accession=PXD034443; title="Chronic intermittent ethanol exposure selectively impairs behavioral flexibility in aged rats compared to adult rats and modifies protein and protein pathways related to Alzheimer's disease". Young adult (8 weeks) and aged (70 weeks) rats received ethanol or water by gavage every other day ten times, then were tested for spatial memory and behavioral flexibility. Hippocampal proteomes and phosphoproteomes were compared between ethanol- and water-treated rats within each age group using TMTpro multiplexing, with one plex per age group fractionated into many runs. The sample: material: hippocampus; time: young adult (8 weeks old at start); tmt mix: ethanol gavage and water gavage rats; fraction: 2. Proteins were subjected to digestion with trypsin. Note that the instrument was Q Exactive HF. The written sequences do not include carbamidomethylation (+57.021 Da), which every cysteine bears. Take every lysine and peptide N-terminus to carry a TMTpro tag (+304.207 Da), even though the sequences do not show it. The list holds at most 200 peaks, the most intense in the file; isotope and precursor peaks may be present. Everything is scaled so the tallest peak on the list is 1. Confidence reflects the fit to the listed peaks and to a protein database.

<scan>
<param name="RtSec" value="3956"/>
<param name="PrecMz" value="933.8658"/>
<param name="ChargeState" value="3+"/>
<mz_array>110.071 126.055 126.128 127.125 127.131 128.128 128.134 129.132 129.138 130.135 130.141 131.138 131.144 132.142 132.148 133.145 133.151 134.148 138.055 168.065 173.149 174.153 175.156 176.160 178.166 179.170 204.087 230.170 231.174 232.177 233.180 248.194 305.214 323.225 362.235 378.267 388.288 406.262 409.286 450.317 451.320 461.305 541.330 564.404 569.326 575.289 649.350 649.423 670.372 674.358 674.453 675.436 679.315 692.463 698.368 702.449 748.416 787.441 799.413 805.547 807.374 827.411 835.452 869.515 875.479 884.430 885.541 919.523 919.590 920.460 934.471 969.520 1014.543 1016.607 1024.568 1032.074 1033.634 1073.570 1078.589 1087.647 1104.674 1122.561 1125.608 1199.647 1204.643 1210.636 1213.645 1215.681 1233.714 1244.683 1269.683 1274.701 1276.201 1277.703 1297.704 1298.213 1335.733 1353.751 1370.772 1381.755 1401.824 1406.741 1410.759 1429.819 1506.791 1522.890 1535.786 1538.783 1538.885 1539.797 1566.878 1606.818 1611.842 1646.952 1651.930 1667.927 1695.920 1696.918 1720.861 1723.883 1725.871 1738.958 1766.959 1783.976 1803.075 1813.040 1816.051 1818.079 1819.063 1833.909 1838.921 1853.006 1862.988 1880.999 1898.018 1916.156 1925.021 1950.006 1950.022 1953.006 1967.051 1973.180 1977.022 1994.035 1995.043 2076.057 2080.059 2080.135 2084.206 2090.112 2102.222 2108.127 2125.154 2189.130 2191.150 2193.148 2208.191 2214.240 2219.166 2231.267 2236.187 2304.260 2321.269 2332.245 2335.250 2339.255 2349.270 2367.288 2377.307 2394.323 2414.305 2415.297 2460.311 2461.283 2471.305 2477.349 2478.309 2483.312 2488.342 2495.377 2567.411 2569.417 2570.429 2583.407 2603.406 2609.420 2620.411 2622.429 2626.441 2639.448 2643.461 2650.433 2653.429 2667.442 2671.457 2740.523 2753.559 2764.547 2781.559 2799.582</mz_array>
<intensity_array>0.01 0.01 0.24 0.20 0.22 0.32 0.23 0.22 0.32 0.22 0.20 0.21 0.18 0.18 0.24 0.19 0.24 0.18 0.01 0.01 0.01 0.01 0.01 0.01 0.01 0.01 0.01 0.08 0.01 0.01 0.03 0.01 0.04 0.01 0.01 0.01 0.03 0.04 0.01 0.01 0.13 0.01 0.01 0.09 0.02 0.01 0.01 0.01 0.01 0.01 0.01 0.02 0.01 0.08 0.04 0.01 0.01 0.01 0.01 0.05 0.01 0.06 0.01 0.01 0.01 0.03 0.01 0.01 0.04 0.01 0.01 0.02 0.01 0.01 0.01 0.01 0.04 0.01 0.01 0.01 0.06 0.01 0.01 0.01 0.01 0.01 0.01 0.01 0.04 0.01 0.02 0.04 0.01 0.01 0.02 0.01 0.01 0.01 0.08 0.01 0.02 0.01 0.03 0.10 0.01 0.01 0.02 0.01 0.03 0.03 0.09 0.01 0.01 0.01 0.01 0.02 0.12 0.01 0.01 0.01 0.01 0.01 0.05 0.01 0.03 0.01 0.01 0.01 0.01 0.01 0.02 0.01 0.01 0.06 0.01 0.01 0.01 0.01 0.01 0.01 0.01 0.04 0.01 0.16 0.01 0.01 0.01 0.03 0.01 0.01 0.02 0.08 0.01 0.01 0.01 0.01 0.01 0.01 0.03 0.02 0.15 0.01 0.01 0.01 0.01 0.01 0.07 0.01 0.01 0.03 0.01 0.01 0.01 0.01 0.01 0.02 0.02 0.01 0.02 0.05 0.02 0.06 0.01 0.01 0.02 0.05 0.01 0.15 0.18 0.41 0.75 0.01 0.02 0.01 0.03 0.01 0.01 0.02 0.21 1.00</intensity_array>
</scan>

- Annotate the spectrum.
  2799.582: precursor; 128.128: reporter; 129.138: reporter; 126.128: reporter; 132.148: reporter; 133.151: reporter; 128.134: reporter; 129.132: reporter; 130.135: reporter; 127.131: reporter; 131.138: reporter; 130.141: reporter; 127.125: reporter; 133.145: reporter; 132.142: reporter; 134.148: reporter; 131.144: reporter; 2236.187: b14; 451.320: y1; 1695.920: b9; 1429.819: b7; 1566.878: b8; 564.404: y2; 2108.127: b13; 692.463: y3; 1370.772: y9; 2349.270: b15; 1104.674: y7; 1880.999: b11; 827.411: b4; 1766.959: b10; 805.547: y4; 1233.714: y8; 305.214: intact tag; 1973.180: y12; 1033.634: y6; 698.368: b3; 919.590: y5; 406.262: b1; 2080.135: a13; 1803.075: y10; 2394.323: y15; 1538.885: a8; 2219.166: b14-NH3; 884.430: b5; 1667.927: a9; 2102.222: y13; 1401.824: a7; 675.436: y3-NH3; 2231.267: y14; 569.326: b2; 2332.245: b15-NH3; 1977.022: b12-H2O; 2208.191: a14; 2321.269: a15; 2090.112: b13-H2O; 2084.206: y13-H2O; 1738.958: a10; 1353.751: y9-NH3; 1853.006: a11; 799.413: a4; 1087.647: y7-NH3; 674.453: y3-H2O; 1016.607: y6-NH3; 110.071: immonium H; 670.372: a3; 1696.918: b9 13C; 2377.307: y15-NH3; 1916.156: y11; 541.330: a2; 378.267: a1; 1862.988: b11-H2O; 2214.240: y14-NH3

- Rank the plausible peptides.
  1. TYEEGLKHEANNLQLK (confident)

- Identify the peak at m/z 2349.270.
  At m/z 2349.270 the ion is b15, which denotes the first 15 residues (TYEEGLKHEANNLQL), charge 1+.

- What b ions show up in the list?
  b1, b2, b3, b4, b5, b7, b8, b9, b10, b11, b13, b14 and b15.

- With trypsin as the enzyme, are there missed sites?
  Uncut after K7; total 1.